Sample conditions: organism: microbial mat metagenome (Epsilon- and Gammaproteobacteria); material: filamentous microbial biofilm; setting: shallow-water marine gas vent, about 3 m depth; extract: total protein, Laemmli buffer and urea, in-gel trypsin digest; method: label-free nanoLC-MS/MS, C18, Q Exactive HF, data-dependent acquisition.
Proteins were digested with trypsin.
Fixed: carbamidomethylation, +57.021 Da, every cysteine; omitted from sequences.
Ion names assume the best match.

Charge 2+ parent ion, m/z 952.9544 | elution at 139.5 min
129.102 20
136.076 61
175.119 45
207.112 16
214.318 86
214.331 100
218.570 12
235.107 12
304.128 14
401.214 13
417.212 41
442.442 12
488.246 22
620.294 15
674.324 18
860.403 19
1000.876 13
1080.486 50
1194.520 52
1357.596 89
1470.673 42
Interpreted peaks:
- Y immonium, 136.076
- y1, 175.119
- a2, 207.112
- b2, 235.107
- b3-H2O, 304.128
- y3, 401.214
- b4-H2O, 417.212
- y4, 488.246
- y5, 674.324
- y6, 860.403
- y8, 1080.486
- y9, 1194.520
- y10, 1357.596
- y11, 1470.673
Suggested sequence: YASLIYNGYWWSPER 0.99
Mods: none | Molecular formula: C92H121N21O24 | Calculated mass: 1903.8893 Da | Precursor error: +2.6 ppm | Intensity explained: 66% | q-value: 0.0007 | Measured neutral mass: 1903.894 Da